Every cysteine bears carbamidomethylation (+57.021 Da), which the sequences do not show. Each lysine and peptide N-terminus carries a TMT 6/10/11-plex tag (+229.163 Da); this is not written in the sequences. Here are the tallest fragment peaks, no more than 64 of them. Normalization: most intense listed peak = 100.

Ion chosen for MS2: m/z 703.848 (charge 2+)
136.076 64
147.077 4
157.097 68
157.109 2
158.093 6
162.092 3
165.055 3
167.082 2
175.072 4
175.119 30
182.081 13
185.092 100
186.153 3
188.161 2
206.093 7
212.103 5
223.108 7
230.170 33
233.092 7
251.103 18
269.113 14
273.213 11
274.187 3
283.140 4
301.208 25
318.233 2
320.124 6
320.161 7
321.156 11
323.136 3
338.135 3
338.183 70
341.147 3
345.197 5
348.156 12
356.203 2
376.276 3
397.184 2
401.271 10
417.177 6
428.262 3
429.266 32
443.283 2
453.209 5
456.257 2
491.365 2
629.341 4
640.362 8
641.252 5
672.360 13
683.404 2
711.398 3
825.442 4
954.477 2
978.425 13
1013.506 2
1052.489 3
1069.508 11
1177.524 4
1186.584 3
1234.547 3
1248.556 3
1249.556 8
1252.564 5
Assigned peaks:
136.076: imm. Y
157.109: y1-H2O
158.093: y1-NH3
175.119: y1
212.103: internal PN
230.170: cleaved tag
273.213: a1
283.140: internal PNA
301.208: b1
321.156: y2-NH3
338.183: y2
397.184: internal PNAN
401.271: a2
429.266: b2
453.209: y3
640.362: b4
641.252: internal PNANED
683.404: a5
711.398: b5
825.442: b6
954.477: b7
978.425: y8
1052.489: b8-NH3
1069.508: b8
First choice: AQPNANEDYR [99%]
Modified residues: only the fixed ones; Molecular formula: C56[13C]4H92N17[15N]O21; Matched intensity: 50%; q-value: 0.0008; Organism: Mus musculus; Measured neutral mass: 1405.681 Da; Termini: one end was not made by the enzyme

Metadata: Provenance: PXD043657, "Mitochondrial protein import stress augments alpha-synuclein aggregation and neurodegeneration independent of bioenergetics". The biological source of the sample is Mus musculus. Conditions of this sample: material: spinal cord, Triton X-100 insoluble fraction; extract: 0.5% Triton X-100 insoluble fraction. enzyme=trypsin. The measurements were made on Orbitrap Fusion Lumos.